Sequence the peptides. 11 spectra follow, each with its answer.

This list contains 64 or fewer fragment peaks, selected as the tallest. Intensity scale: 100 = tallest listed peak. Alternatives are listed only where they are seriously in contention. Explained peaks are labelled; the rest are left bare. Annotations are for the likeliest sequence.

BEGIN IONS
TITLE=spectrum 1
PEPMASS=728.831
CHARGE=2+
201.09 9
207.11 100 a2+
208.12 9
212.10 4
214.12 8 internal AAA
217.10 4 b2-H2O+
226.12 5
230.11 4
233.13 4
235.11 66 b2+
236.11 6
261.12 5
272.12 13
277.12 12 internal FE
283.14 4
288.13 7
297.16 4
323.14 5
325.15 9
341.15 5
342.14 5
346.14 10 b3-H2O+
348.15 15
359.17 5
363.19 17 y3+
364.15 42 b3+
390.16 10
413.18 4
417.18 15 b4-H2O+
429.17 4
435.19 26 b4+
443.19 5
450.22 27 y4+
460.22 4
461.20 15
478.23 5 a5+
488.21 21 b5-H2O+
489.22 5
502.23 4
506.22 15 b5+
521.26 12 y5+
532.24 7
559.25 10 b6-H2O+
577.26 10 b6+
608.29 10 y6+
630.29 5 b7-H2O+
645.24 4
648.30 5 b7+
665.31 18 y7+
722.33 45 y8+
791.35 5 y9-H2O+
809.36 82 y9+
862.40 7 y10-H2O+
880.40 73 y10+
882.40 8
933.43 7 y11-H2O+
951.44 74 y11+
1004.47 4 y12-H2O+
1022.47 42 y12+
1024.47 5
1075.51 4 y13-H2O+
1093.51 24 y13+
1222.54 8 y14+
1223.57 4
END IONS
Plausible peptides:
* SFEAAAASGGSASSEK - confident
Explained intensity: 81%
Protein: Electron transfer flavoprotein subunit alpha, mitochondrial (Etfa, P13803)

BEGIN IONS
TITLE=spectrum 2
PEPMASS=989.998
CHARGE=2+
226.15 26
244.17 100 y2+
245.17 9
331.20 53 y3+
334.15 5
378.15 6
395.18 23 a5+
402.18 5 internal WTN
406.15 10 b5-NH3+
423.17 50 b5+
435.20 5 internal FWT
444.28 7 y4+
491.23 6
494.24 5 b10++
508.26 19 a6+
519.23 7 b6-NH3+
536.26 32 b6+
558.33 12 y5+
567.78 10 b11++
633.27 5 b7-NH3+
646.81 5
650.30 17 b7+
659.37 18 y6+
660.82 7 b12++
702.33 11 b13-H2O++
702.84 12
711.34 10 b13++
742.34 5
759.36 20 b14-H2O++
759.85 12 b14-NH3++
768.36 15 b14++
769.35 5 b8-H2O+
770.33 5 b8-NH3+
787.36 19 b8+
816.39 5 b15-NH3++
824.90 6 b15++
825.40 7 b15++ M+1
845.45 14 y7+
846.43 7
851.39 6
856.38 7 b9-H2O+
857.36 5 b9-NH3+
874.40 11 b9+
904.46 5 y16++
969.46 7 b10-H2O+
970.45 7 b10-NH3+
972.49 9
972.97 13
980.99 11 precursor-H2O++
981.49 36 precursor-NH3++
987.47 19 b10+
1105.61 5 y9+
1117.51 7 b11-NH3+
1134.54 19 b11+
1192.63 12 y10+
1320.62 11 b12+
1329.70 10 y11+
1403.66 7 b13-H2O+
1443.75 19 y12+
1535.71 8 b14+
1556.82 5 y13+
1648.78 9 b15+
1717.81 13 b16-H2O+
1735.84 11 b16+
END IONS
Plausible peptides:
* NGGGHINHSIFWTNLSPK - confident
Explained intensity: 87%
Protein: Superoxide dismutase [Mn], mitochondrial (Sod2, P07895)

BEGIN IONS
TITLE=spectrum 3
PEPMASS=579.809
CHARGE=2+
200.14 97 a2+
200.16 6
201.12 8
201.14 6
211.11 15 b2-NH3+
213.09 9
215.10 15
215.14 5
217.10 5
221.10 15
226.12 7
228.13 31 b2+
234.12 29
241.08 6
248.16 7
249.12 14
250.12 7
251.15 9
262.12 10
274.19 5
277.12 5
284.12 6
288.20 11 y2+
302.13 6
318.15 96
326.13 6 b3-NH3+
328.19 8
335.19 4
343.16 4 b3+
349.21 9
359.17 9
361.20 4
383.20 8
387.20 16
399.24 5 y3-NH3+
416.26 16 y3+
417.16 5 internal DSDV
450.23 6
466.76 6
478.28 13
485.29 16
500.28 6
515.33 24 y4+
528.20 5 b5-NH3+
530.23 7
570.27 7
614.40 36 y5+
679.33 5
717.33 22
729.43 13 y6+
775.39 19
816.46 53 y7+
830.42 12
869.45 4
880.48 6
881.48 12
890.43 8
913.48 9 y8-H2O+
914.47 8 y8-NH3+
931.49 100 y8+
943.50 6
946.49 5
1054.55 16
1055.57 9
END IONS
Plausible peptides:
* NLDSDVVQLR - confident
Explained intensity: 46%
Protein: DNA polymerase delta interacting protein 2 (Poldip2, A0A8I6A984)

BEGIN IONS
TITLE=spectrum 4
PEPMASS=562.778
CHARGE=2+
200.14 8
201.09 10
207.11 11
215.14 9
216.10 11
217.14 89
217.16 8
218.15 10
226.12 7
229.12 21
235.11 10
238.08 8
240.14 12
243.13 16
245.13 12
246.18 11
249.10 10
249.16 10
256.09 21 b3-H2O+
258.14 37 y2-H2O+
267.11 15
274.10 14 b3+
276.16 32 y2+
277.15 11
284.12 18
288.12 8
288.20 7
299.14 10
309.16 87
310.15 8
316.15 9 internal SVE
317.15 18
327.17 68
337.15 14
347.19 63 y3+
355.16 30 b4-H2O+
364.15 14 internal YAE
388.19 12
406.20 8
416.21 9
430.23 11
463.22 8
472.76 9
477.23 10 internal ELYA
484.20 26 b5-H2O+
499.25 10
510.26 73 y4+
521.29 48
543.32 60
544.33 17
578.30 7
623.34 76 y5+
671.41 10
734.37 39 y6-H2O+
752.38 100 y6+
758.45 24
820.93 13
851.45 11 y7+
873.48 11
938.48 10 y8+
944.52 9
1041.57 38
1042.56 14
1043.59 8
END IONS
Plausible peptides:
* EGSVELYAEK - confident
Explained intensity: 40%

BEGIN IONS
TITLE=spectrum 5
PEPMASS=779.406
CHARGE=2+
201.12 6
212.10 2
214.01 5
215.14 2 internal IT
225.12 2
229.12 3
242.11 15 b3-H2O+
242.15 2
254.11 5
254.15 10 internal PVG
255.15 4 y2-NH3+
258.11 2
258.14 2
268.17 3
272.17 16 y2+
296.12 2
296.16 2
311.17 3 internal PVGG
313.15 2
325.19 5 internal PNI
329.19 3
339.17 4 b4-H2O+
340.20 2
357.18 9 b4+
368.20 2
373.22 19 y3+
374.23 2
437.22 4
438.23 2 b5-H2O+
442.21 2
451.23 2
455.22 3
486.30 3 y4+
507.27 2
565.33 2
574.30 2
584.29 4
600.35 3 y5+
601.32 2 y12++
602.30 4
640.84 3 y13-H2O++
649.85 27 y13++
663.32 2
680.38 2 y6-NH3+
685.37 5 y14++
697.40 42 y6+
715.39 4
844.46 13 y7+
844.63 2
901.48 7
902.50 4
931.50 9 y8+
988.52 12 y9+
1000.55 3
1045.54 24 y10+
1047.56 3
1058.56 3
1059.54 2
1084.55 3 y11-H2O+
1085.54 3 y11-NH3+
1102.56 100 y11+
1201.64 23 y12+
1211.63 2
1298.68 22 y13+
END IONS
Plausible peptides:
* STAPVGGGSFPNITPR - confident
Explained intensity: 79%

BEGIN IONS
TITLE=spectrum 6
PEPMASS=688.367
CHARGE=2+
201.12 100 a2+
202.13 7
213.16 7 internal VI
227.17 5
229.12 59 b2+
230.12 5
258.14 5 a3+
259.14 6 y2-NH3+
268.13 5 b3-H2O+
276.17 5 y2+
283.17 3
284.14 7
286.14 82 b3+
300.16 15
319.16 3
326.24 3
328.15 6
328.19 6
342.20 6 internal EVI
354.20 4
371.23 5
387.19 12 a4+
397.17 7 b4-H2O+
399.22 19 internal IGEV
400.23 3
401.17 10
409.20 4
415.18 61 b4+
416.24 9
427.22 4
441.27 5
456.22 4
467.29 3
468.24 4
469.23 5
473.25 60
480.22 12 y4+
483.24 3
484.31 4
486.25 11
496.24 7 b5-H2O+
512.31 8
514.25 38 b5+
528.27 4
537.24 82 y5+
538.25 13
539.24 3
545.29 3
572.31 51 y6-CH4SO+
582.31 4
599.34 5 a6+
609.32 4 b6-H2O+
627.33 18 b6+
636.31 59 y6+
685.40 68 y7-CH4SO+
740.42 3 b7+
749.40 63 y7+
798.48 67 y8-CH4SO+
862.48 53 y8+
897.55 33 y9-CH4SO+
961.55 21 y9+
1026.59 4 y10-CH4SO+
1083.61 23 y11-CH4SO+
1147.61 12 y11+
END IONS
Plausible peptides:
* DIGEVILVGGM(+15.99)TR - confident
Explained intensity: 81%

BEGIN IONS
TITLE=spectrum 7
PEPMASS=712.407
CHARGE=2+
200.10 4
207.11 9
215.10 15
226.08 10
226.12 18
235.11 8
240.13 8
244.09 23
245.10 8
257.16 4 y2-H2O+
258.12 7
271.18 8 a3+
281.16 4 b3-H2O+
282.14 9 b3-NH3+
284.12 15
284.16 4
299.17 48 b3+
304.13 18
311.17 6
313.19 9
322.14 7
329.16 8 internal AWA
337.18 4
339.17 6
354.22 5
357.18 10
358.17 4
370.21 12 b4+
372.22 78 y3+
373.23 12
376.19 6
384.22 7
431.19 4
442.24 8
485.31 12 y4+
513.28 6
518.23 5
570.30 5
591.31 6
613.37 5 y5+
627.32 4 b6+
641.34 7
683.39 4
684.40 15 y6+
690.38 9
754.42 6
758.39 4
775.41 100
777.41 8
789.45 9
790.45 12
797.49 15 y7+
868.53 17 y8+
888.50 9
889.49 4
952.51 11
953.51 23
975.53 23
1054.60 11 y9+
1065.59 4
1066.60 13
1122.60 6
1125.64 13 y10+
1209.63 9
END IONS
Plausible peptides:
* NAIAWALAQIPQK - confident
Explained intensity: 34%

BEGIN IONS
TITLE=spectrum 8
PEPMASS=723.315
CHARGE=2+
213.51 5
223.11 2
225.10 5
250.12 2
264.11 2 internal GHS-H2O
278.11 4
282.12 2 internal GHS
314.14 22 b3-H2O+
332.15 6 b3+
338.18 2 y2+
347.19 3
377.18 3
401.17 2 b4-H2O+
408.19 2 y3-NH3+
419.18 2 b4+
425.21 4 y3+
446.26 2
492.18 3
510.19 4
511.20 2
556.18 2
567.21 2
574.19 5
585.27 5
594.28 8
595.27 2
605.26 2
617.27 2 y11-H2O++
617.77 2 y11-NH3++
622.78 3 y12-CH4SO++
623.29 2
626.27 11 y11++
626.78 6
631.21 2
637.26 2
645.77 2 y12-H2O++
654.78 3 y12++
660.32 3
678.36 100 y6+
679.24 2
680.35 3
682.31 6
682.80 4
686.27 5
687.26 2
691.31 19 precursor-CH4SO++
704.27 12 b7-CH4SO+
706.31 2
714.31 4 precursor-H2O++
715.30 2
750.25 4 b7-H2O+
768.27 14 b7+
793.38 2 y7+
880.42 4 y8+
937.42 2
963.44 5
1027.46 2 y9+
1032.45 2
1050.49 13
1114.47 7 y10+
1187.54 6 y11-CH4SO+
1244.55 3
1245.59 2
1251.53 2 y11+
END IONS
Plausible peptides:
* HGHSM(+15.99)SDPGVSYR - confident
Explained intensity: 66%

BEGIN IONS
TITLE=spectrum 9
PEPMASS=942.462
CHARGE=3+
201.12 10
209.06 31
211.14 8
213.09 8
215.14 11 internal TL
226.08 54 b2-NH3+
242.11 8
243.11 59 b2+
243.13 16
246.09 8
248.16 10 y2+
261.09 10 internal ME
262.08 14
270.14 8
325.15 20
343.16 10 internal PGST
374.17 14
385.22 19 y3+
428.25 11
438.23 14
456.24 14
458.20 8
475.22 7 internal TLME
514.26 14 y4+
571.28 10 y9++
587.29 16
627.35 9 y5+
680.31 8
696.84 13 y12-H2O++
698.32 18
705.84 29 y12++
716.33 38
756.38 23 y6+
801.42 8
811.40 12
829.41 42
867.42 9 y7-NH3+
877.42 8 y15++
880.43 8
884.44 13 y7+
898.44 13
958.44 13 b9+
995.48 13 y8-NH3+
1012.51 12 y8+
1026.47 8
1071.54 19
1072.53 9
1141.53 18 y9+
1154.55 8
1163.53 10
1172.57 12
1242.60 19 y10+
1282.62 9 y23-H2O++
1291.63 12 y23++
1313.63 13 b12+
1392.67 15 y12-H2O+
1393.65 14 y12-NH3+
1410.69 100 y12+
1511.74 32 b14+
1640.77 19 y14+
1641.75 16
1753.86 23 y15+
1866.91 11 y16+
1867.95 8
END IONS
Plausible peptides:
* NQPGSTLMEILETPATEQQELEHTK selected as M+1 - confident
Explained intensity: 59%
Protein: IQ motif containing GTPase activating protein 2 (Iqgap2, A0A8I6AM38)

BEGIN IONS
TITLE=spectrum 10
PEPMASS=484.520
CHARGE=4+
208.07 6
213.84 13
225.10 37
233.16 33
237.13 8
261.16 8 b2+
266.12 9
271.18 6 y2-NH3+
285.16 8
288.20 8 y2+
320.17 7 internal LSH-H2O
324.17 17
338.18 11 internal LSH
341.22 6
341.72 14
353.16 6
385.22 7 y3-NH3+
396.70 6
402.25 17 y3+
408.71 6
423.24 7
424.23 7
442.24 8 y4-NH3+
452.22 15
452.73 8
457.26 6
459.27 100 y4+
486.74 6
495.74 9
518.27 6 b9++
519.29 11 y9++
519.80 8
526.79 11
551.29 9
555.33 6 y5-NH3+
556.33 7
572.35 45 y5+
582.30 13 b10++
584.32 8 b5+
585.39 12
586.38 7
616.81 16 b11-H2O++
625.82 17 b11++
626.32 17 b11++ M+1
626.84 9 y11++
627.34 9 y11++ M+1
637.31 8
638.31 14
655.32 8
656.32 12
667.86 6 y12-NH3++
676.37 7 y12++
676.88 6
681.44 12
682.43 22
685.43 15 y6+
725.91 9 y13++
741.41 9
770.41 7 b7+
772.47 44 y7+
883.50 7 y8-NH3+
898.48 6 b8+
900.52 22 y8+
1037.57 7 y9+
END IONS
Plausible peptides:
* FLSHVVSQHQSLLGNIR - confident
Explained intensity: 55%

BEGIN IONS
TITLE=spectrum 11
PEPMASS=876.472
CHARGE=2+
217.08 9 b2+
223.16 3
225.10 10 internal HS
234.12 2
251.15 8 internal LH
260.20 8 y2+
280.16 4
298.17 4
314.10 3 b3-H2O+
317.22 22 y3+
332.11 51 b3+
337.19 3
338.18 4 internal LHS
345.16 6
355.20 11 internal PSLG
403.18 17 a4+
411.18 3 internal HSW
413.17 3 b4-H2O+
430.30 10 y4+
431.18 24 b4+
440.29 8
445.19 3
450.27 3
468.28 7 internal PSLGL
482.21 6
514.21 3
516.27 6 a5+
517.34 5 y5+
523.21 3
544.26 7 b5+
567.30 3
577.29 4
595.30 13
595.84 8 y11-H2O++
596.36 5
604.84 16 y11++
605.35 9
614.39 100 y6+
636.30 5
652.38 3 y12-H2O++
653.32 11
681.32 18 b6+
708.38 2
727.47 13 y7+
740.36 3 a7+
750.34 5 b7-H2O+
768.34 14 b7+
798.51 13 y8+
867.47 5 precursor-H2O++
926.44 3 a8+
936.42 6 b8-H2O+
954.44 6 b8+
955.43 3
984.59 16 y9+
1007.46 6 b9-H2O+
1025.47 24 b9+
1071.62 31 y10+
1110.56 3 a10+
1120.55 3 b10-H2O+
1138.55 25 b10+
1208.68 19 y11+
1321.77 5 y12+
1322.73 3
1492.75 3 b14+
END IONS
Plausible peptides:
* SEDVLHSWAIPSLGLK - confident
Explained intensity: 84%
Protein: Cytochrome c oxidase subunit 2 (Mt-co2, Q5UAJ6)

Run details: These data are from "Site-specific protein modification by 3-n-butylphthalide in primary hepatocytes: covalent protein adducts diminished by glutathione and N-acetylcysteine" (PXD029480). In terms of species, the sample is from Rattus norvegicus. The study compares the hepatotoxicity of 3-n-butylphthalide and its major metabolites in primary human and rat hepatocytes, and maps covalent protein adducts formed by the reactive metabolite 3-OH-NBP. It also tests whether glutathione or N-acetylcysteine reduces these adducts. The single deposited run appears to be a control sample from rat hepatocytes. Digestion of the proteins employed trypsin. The instrument was Q Exactive HF-X.